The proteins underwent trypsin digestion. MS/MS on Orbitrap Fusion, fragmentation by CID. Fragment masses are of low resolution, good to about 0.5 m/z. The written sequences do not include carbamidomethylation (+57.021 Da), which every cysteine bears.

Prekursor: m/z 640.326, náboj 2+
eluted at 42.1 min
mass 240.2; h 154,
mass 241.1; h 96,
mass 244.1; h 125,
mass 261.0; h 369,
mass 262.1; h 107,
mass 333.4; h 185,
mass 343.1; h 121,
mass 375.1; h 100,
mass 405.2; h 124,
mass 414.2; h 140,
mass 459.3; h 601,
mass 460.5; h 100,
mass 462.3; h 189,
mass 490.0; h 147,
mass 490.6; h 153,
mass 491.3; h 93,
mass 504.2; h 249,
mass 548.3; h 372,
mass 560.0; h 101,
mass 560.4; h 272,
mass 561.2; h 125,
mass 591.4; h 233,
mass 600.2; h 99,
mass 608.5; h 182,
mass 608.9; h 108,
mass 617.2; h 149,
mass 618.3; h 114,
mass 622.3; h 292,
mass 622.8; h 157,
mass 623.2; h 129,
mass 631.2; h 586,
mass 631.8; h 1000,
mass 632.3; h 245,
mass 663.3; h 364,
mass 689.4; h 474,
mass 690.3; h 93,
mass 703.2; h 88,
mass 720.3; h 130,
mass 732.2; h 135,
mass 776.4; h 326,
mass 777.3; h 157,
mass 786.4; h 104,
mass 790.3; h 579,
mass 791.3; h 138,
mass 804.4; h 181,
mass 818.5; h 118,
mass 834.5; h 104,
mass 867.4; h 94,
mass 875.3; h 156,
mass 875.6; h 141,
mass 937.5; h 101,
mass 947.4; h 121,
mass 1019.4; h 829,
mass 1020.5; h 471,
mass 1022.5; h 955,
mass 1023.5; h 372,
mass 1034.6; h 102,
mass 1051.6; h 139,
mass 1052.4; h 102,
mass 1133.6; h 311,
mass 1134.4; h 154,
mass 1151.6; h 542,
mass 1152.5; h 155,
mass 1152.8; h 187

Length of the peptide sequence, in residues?
It has 11 residues.

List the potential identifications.
KEFGEENISVK (near certain)

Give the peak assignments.
b2-H2O 240.2 | y3 333.4 | b3 405.2 | b4 462.3 | y5 560.4 | y5 13C 561.2 | b5 591.4 | prec-H2O++ 631.8 | y6 689.4 | y6 13C 690.3 | b6 720.3 | y7 818.5 | b7 834.5 | y8 875.6 | b8 947.4 | y9 1022.5 | y9 13C 1023.5 | b9 1034.6 | b10 1133.6 | b10 13C 1134.4 | y10 1151.6 | y10 13C 1152.5

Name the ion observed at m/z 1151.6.
The signal at m/z 1151.6 is annotated y10: the last 10 residues (EFGEENISVK), charge 1+.

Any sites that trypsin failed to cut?
The sequence shows 1: after K1.

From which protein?
Glutathione-disulfide reductase (AB1Y20_002319, A0AB34JAR2), residues 389 to 399.

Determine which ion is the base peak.
m/z 631.8 corresponds to prec-H2O++, i.e. the whole peptide after loss of water.